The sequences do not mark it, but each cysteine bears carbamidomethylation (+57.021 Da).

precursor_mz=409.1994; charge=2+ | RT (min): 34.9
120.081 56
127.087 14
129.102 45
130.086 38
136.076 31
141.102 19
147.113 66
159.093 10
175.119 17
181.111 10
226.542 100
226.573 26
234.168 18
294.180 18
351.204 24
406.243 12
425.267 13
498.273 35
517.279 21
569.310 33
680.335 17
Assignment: M(ox)TAFGFK
Conf.: 99%
Alternatives: none close
Calculated mass: 816.3840 Da
Mass error: +0.3 ppm
Precursor neutral mass: 816.384 Da
Residues the ladder does not order: M1-T2
Peak annotations: 120.08: imm(F); 129.10: y1-H2O; 130.09: y1-NH3; 147.11: y1; 294.18: y2; 351.20: y3; 498.27: y4; 569.31: y5

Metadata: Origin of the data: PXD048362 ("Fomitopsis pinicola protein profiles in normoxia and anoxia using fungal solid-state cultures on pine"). Species sampled: Fomitopsis pinicola. The protease used was trypsin. Instrument = Orbitrap Exploris 480.